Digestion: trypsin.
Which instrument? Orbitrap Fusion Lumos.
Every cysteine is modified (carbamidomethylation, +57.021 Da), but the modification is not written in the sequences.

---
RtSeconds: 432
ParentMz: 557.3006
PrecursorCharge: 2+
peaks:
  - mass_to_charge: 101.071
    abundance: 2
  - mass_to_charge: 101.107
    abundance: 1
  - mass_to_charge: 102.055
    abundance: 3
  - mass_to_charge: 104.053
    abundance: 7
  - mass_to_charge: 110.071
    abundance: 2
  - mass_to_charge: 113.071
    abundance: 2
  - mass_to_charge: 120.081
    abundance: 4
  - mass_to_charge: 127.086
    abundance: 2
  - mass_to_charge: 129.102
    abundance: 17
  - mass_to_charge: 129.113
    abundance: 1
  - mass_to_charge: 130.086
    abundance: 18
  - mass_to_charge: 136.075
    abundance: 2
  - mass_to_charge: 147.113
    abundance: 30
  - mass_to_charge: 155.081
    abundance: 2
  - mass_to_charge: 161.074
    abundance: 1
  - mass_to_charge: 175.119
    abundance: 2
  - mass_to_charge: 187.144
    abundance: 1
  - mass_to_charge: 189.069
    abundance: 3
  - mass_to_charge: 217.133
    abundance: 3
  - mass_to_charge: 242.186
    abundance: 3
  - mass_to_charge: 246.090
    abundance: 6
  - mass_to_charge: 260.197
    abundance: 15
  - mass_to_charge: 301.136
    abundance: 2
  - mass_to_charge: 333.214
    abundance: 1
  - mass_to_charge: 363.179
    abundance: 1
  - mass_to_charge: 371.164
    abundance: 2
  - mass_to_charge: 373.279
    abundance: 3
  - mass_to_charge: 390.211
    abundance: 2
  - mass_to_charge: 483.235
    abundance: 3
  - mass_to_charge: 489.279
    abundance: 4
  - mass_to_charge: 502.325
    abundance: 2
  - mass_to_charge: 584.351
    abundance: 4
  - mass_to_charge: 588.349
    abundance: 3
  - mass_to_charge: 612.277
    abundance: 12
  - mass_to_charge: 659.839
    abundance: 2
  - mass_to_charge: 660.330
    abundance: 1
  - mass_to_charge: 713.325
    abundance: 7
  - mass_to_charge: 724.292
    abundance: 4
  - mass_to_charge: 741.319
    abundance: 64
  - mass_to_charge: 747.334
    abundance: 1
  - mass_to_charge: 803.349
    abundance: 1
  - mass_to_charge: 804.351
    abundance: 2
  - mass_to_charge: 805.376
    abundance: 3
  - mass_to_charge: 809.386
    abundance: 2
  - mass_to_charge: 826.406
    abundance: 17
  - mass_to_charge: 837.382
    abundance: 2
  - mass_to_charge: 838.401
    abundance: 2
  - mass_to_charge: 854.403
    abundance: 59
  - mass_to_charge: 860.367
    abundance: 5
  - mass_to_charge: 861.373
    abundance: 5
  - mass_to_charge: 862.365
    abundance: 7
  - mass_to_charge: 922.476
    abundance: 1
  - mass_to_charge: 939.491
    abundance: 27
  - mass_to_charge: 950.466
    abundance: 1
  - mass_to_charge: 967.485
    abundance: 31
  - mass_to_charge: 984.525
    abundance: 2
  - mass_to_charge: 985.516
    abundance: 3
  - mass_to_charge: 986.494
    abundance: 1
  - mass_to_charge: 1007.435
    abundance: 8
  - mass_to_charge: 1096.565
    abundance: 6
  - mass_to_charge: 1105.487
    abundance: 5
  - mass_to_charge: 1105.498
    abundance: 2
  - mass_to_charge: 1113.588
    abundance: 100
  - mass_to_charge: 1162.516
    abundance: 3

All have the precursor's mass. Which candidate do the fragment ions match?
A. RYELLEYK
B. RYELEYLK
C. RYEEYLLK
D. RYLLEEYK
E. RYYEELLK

E: RYYEELLK. Matching b and y ions: 2 for A, 4 for B, 7 for C, 2 for D and 10 for E.

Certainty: confident
Identified fragments: 101.107 (immonium K), 102.055 (immonium E), 129.102 (y1-H2O), 129.113 (a1), 130.086 (y1-NH3), 136.075 (immonium Y), 147.113 (y1), 242.186 (y2-H2O), 260.197 (y2), 371.164 (b5²⁺), 373.279 (y3), 483.235 (b3), 502.325 (y4), 612.277 (b4), 713.325 (a5), 724.292 (b5-NH3), 741.319 (b5), 826.406 (a6), 837.382 (b6-NH3), 854.403 (b6), 939.491 (a7), 950.466 (b7-NH3), 967.485 (b7), 1113.588 (precursor)